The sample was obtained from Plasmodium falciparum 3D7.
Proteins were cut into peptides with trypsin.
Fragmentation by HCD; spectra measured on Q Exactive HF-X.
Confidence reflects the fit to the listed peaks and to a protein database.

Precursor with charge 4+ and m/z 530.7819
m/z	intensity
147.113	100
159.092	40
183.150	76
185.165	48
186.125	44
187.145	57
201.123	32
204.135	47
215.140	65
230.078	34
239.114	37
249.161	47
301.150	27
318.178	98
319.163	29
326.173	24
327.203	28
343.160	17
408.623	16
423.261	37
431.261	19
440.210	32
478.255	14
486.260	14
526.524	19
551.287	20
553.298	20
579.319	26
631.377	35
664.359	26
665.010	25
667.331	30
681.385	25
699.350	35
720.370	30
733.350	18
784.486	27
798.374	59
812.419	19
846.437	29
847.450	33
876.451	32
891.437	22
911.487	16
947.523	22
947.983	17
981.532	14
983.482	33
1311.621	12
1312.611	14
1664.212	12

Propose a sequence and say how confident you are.
KPLDNIKDNVGKMEDYIK (near certain)

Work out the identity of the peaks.
m/z 147.113: y1
m/z 798.374: y6
m/z 423.261: y3
m/z 983.482: y8
m/z 720.370: y12²⁺
m/z 667.331: y5
m/z 664.359: b6-NH3
m/z 681.385: b6
m/z 326.173: internal-PLD
m/z 891.437: y15²⁺
m/z 553.298: internal-PLDNI
m/z 551.287: b5-NH3
m/z 526.524: prec-NH3⁴⁺
m/z 343.160: internal-LDN
m/z 947.983: y16²⁺
m/z 1311.621: y11

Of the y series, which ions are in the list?
y1, y3, y5, y6, y8, y11, y12, y15 and y16.